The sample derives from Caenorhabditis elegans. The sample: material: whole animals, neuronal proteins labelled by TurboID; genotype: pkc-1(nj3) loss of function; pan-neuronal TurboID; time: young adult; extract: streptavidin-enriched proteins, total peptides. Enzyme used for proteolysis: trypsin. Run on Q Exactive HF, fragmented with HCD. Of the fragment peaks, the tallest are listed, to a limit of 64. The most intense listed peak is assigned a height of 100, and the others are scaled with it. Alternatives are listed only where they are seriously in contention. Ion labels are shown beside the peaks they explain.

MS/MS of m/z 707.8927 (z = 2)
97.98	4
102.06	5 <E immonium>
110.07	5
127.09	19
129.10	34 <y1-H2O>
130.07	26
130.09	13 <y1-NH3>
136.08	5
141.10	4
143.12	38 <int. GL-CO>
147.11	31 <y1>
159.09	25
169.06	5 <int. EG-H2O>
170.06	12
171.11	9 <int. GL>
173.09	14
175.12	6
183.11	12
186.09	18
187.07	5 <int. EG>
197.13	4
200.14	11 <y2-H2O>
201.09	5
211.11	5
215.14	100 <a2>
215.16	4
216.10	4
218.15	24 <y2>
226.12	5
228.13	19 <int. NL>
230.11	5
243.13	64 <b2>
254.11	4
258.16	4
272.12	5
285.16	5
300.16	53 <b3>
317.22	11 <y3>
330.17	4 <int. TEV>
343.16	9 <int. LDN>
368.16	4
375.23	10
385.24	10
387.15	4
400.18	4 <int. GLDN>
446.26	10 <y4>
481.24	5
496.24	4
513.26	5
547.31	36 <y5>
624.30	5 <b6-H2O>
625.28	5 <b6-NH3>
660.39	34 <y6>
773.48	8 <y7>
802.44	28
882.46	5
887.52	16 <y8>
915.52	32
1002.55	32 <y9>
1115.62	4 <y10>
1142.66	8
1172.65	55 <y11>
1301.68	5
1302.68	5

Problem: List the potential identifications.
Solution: IEGLDNLITEVAK, probability 99%

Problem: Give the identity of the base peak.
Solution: Peak at m/z 215.14, assigned a2: the first 2 residues (IE), charge 1+, minus CO.